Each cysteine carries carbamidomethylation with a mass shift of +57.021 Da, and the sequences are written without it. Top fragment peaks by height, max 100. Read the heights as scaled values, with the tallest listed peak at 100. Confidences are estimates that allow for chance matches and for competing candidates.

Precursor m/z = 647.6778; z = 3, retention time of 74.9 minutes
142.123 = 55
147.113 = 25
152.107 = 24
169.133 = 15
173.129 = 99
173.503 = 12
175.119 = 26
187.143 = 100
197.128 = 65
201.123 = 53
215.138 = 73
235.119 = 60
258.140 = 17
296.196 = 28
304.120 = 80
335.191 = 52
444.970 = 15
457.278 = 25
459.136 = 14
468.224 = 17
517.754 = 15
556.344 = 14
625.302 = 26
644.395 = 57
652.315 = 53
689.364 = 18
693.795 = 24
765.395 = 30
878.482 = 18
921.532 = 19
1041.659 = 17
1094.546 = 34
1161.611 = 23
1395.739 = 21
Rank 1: LTVTMPHTDGMLPVISTK (prob. 0.90)
Modifications: none | Formula: C85H145N21O26S2 | Monoisotopic mass: 1940.0111 Da | Mass error: +0.2 ppm | Backbone bonds with an ion: 6 of 17 | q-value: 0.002 | Protein match: FRAS1-related extracellular matrix protein 2 (FREM2, F1MFH3) | Protein positions: 2542-2559 | Protein's organism: Bos taurus
Identified fragments:
- a2, 187.14
- b2, 215.14
- b2-H2O, 197.13
- y6, 644.40
- y3, 335.19
- b3-H2O, 296.20
- y1, 147.11
- y11, 1161.61
- y13, 1395.74
- y13-H2O 2+, 689.36

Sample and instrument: The sample under study is from Bos taurus. Sample conditions: material: anterior pituitary; time: 21 weeks of age. Peptides were produced with trypsin as the protease. Which instrument and fragmentation? Q Exactive HF and HCD.